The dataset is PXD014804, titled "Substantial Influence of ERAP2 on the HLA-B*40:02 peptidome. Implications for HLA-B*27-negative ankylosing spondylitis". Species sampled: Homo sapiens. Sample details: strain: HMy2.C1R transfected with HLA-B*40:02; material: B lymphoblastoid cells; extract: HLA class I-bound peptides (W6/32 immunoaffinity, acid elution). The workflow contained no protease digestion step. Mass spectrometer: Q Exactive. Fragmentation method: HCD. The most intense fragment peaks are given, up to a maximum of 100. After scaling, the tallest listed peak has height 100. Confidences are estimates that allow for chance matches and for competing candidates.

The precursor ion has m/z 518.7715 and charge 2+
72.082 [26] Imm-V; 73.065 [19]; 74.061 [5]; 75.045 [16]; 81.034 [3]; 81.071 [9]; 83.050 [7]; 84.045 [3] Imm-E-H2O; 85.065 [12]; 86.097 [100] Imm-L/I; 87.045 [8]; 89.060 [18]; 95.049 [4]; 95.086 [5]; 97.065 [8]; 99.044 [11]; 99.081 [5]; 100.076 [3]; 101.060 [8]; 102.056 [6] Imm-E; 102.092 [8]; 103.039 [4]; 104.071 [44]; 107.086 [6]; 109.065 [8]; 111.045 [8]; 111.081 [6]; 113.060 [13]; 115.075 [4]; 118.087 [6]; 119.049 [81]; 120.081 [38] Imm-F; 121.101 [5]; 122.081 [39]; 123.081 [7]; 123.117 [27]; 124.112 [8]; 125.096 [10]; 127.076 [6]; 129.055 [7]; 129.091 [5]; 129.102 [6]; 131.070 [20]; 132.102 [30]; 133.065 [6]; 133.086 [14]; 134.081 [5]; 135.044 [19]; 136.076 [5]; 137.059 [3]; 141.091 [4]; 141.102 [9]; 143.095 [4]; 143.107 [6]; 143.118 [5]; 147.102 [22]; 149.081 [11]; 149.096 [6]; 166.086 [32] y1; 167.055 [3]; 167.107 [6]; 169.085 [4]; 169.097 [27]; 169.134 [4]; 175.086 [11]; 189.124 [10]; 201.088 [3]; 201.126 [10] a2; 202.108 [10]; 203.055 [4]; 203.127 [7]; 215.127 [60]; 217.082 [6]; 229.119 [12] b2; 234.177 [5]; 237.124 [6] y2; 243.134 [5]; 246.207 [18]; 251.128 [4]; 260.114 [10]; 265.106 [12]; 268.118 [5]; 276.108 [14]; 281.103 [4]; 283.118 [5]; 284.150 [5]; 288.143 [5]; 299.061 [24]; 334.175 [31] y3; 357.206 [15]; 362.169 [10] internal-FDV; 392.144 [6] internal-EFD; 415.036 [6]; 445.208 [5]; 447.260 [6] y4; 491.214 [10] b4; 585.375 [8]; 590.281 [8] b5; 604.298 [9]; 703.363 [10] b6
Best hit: VEFDVLPAF
P(correct): 0.99
Elemental formula: C51H73N9O14
Theoretical neutral mass: 1035.5277 Da
Intensity explained: 25%
Bonds covered: 6 of 8
Protein's organism: Homo sapiens
Neutral mass: 1035.528 Da